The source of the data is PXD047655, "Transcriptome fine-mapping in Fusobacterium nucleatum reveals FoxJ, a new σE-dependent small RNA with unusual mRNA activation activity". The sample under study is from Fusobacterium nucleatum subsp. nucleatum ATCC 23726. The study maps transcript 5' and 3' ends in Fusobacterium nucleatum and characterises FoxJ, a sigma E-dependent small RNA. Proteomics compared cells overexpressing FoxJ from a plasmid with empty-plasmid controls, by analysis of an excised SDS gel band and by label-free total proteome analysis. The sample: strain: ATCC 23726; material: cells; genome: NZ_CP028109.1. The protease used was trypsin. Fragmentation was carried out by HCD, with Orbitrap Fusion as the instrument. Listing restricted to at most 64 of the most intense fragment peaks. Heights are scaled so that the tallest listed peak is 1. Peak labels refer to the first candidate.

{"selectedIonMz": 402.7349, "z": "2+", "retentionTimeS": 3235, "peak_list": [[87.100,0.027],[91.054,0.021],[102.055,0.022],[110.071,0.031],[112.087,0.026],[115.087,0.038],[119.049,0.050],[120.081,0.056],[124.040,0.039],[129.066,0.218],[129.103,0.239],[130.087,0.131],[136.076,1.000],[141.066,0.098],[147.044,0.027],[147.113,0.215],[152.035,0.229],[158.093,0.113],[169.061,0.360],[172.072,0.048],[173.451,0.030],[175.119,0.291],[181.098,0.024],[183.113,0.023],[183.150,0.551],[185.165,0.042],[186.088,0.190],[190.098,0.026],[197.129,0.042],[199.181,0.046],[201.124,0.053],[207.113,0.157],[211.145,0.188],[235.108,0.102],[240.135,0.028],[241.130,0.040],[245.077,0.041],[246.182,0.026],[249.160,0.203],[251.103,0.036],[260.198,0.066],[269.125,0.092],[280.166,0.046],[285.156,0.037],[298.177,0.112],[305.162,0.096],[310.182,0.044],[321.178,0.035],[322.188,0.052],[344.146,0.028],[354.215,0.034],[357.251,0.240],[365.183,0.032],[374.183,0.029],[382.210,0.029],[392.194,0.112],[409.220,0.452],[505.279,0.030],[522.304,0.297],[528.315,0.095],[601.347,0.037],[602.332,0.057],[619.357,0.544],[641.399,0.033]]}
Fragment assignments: 147.113 [y1] | 260.198 [y2] | 357.251 [y3] | 528.315 [y5] | 641.399 [y6] | 129.103 [y1-H2O] | 130.087 [y1-NH3] | 249.160 [a2] | 269.125 [int. GNP] | 285.156 [int. IGN] | 382.210 [int. IGNP] | 136.076 [imm(Y)]
Peptide: YIGNPLK
Confidence in the match: 98%
Modified residues: none | Elemental formula: C38H61N9O10 | Precursor error: +1.4 ppm | Share of listed intensity explained: 31% | Bonds covered: 5 of 6 | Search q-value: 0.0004 | Protein match: Heavy metal translocating P-type ATPase (HMPREF0397_1123, D5RD38) | Location: 28-34